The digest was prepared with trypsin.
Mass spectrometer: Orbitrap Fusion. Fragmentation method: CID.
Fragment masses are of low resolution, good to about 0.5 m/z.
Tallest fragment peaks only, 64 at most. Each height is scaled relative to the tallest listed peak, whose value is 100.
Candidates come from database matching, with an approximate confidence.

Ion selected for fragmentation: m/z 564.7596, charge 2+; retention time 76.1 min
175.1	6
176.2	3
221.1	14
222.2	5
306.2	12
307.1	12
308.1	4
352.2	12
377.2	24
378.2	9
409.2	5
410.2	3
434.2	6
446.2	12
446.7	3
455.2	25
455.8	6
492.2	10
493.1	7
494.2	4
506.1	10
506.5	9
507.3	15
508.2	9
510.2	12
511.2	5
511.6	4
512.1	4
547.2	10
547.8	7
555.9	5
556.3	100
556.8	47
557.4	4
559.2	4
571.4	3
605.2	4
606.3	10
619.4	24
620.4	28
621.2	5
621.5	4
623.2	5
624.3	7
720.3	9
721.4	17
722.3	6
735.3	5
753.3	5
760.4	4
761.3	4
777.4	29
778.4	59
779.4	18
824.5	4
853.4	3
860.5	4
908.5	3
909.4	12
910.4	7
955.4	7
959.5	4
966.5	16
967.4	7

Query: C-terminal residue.
Arginine, written R.

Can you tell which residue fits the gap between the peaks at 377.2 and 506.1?
The match is glutamate (E): gap 128.9, residue mass 129.0.

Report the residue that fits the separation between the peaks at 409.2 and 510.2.
Between the peaks lies a gap of 101.0, matching threonine (T), for which the residue mass is 101.0.

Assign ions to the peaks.
| m/z | ion |
|---|---|
| 175.1 | y(1) +R |
| 306.2 | y(2) +M |
| 377.2 | y(3) +A |
| 506.1 | y(4) +E |
| 619.4 | y(5) +L |
| 720.3 | y(6) +T |
| 777.4 | y(7) +G |
| 908.5 | y(8) +M |
| 455.2 | y(8)++ |
| 221.1 | b(2) +YG |
| 352.2 | b(3) +M |
| 409.2 | b(4) +G |
| 510.2 | b(5) +T |
| 623.2 | b(6) +L |
| 760.4 | y(7)-NH3 |
| 492.2 | b(5)-H2O |
| 511.2 | b(5) isotope |

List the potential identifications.
YGMGTLEAMR [high, 99%]

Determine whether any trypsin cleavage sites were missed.
None.

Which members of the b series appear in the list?
b2, b3, b4, b5 and b6.